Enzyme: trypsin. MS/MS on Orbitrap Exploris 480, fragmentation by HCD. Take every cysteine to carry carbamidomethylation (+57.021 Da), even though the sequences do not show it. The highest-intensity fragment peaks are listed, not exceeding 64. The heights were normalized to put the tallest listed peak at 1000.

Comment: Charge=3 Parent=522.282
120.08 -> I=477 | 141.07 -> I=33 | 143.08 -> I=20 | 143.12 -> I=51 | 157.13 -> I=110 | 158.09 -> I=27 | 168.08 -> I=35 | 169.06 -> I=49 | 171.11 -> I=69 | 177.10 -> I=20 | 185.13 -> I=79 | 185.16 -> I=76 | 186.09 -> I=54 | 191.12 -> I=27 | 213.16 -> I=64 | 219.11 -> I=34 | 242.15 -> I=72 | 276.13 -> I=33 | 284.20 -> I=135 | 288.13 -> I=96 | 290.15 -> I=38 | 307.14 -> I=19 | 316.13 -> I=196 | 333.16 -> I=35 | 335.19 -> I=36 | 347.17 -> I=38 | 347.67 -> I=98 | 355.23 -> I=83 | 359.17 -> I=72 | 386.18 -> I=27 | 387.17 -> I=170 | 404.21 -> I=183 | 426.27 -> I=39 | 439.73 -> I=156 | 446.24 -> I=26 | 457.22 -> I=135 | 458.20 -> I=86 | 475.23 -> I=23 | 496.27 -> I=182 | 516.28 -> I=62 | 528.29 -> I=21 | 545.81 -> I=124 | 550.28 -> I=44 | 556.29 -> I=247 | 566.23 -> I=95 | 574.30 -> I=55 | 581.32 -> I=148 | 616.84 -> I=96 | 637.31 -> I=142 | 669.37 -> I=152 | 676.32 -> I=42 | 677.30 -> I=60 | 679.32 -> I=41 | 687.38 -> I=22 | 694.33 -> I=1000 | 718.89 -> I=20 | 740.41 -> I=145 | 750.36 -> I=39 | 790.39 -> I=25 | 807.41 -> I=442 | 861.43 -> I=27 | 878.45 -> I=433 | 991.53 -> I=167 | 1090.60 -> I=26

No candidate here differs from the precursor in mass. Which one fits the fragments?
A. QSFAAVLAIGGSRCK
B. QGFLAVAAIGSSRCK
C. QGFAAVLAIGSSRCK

Answer: C
Matching the b and y ions to the spectrum gives 3 for A, 15 for B and 21 for C.

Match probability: 0.99
Peak annotations: {"120.08": "imm. F", "143.08": "internal AA", "143.12": "internal AV-CO", "157.13": "internal LA-CO", "158.09": "a2", "168.08": "b2-H2O", "169.06": "b2-NH3", "171.11": "internal AV", "185.13": "internal LA", "185.16": "internal VL-CO", "186.09": "b2", "191.12": "internal FA-CO", "213.16": "internal VL", "219.11": "internal FA", "242.15": "internal AAV", "276.13": "internal GFA", "284.20": "internal AVL", "290.15": "internal FAA", "307.14": "y2", "316.13": "b3-NH3", "333.16": "b3", "347.17": "internal GFAA", "347.67": "y6^2+", "355.23": "internal AAVL", "386.18": "b4-H2O", "387.17": "b4-NH3", "404.21": "y7^2+", "439.73": "y8^2+", "457.22": "b5-H2O", "458.20": "b5-NH3", "475.23": "b5", "496.27": "y9^2+", "516.28": "parent-H2O^3+", "545.81": "y10^2+", "550.28": "y4", "556.29": "b6-H2O", "574.30": "b6", "581.32": "y11^2+", "616.84": "y12^2+", "637.31": "y5", "669.37": "b7-H2O", "676.32": "y6-H2O", "677.30": "y6-NH3", "687.38": "b7", "694.33": "y6", "718.89": "y14^2+", "740.41": "b8-H2O", "790.39": "y7-NH3", "807.41": "y7", "861.43": "y8-NH3", "878.45": "y8", "991.53": "y9", "1090.60": "y10"}